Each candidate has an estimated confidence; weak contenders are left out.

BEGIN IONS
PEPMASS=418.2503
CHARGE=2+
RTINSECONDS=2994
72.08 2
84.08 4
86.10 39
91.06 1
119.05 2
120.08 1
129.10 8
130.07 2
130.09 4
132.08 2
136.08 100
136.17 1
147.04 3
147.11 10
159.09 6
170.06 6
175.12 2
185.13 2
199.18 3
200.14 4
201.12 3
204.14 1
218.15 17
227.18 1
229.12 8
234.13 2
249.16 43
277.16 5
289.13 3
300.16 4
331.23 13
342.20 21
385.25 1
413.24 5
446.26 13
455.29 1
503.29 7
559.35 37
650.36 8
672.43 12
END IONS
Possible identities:
  YLLDLAK (confidence 99%)
PTMs: none | Formula: C40H66N8O11 | Monoisotopic mass: 834.4851 Da | Matched intensity: 88% | Backbone bonds with an ion: 6 of 6 | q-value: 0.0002 | Protein match: Ornithine carbamoyltransferase (argI, A0A0B7GUI7) | Residues: 23-29 | Residues whose order the peaks leave open: none
Peaks accounted for: 147.11 -> y1, 218.15 -> y2, 331.23 -> y3, 446.26 -> y4, 559.35 -> y5, 672.43 -> y6, 277.16 -> b2, 129.10 -> y1-H2O, 130.09 -> y1-NH3, 200.14 -> y2-H2O, 201.12 -> y2-NH3, 249.16 -> a2, 185.13 -> internal LA, 199.18 -> internal LL-CO, 227.18 -> internal LL, 229.12 -> internal LD, 300.16 -> internal DLA, 342.20 -> internal LLD, 413.24 -> internal LDLA, 455.29 -> internal LLDL, 84.08 -> imm K-NH3, 86.10 -> imm L/I, 136.08 -> imm Y

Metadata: Sample details: organism: Treponema phagedenis; material: cell pellet. Enzymatic digestion was performed using trypsin. The experiment used Q Exactive as its mass spectrometer.